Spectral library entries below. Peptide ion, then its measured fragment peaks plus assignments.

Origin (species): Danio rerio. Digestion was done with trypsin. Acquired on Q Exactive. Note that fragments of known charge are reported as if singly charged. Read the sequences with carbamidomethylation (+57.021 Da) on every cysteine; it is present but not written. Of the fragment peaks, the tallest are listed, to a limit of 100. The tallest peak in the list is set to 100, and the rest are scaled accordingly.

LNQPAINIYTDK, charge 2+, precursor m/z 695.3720
101.071;42 (Q immonium)
102.056;3
104.053;1
110.072;10
115.087;7
120.081;13
129.066;3
129.102;14 (y1-H2O)
130.086;6 (y1-NH3)
132.076;6
136.076;12 (Y immonium)
141.102;5 (internal PA-CO)
143.118;2
147.113;11 (y1)
155.081;2
157.133;7 (internal AI-CO)
169.097;8 (internal PA)
171.076;2
173.129;4
175.119;4
176.107;2
181.097;2
183.113;11
185.093;2
185.128;4 (internal AI)
185.165;2
198.087;2
198.124;4 (internal QP-CO)
199.180;1
200.139;9 (a2)
201.124;5
208.108;2
209.056;2
209.092;3
210.125;2 (b2-H2O)
211.108;11 (b2-NH3)
226.083;6
226.118;15 (internal QP)
228.134;40 (b2)
229.117;1
242.150;2
243.109;13 (internal NQ)
244.129;2 (y2-H2O)
245.161;11
262.139;5 (y2)
282.180;4 (internal PAI)
283.141;2
284.056;2
295.141;3
297.154;1 (internal QPA)
299.171;3 (internal AIN)
313.150;6
323.136;1
339.166;11 (b3-NH3)
356.192;16 (b3)
363.186;9 (y3)
365.218;5
391.198;4 (internal NIY)
393.212;2
396.226;10 (internal PAIN)
408.223;2
426.235;2
481.312;3
507.255;4 (b5-NH3)
508.235;3 (y4-H2O)
509.308;10 (internal PAINI)
524.283;4 (b5)
526.250;20 (y4)
574.308;2
584.288;2
620.340;3 (b6-NH3)
639.335;6 (y5)
654.812;2
672.364;3
678.338;1
697.376;2
736.345;2 (y6-NH3)
753.375;22 (y6)
755.399;1
762.344;2
764.352;2
771.336;1
825.416;2
866.463;8 (y7)
875.417;1
888.440;3
896.446;3
897.437;3
937.501;12 (y8)
1012.480;4
1016.521;3
1034.550;100 (y9)
1144.597;32 (y10-H2O)
1145.581;6 (y10-NH3)
1162.595;2
1241.615;7
1431.640;2
1431.650;15
1432.629;3
1656.755;9
Certainty: 0.99